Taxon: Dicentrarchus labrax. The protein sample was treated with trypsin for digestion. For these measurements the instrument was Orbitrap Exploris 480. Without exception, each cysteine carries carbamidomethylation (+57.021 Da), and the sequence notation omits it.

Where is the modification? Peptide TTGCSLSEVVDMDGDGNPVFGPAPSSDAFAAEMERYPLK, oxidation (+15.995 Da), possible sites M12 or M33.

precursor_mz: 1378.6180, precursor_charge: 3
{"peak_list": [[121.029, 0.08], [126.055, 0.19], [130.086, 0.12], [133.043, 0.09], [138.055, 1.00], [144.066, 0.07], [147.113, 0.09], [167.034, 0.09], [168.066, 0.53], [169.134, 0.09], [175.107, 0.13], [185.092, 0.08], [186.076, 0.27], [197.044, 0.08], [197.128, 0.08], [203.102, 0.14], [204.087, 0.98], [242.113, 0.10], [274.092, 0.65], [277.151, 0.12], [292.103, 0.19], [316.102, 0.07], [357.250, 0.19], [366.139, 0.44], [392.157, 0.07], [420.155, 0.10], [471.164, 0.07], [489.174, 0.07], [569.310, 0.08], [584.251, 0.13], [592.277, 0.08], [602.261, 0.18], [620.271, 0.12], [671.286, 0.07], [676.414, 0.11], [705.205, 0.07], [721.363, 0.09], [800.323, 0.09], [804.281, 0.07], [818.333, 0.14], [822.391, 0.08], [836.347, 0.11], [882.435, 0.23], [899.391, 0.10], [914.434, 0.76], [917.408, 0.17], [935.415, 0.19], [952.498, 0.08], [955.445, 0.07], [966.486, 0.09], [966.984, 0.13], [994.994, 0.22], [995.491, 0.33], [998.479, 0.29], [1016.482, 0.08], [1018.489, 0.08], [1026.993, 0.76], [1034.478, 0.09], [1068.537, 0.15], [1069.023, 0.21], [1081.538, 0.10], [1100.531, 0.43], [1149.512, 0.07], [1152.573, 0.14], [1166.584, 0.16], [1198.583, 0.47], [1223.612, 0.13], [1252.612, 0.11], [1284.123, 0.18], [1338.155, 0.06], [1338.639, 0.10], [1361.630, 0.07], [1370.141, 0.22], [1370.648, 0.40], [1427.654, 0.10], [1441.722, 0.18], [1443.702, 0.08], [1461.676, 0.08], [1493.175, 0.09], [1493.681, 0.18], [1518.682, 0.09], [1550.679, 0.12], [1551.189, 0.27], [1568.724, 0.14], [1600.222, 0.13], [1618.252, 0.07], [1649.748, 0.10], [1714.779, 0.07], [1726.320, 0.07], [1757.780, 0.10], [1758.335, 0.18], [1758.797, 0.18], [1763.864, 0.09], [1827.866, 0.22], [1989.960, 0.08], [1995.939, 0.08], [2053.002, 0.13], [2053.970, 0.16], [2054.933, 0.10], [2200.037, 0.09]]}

Result: site M33, TTGCSLSEVVDMDGDGNPVFGPAPSSDAFAAEM[Oxidation]ERYPLK. The fragment evidence, y_16++ at 914.434, y_19++ at 1026.993 and y_22++ at 1198.583, agrees with M33 but not with M12.

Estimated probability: 99%
Assignments: 130.086 (y_1-NH3); 133.043 (immonium C(cam)); 147.113 (y_1); 169.134 (PV-CO internal); 175.107 (a_2); 185.092 (b_2-H2O); 197.128 (PV internal); 203.102 (b_2); 242.113 (b_3-H2O); 357.250 (y_3); 392.157 (a_4); 420.155 (b_4); 489.174 (b_5-H2O); 569.310 (PVFGPA internal); 592.277 (a_6); 602.261 (b_6-H2O); 620.271 (b_6); 676.414 (y_5); 721.363 (y_12++); 818.333 (b_8-H2O); 822.391 (y_14++); 836.347 (b_8); 882.435 (y_16-CH4SO++); 914.434 (y_16++); 917.408 (b_9-H2O); 935.415 (b_9); 952.498 (y_7); 966.486 (y_18-CH4SO++); 966.984 (y_18-CH4SO++ isotope); 994.994 (y_19-CH4SO++); 995.491 (y_19-CH4SO++ isotope); 998.479 (y_18++); 1016.482 (b_10-H2O); 1026.993 (y_19++); 1034.478 (b_10); 1081.538 (y_8); 1100.531 (y_20++); 1149.512 (b_11); 1152.573 (y_9); 1166.584 (y_22-CH4SO++); 1198.583 (y_22++); 1223.612 (y_10); 1284.123 (y_24++); 1361.630 (y_26-NH3++); 1370.141 (y_26++); 1370.648 (y_26++ isotope); 1427.654 (y_27++); 1441.722 (y_12); 1493.175 (y_28++); 1493.681 (y_28++ isotope); 1518.682 (y_29-CH4SO++); 1550.679 (y_29++); 1551.189 (y_29++ isotope); 1600.222 (y_30++); 1649.748 (y_31++); 1757.780 (y_33++); 1763.864 (y_16-CH4SO); 1827.866 (y_16); 1995.939 (y_18); 2200.037 (y_20)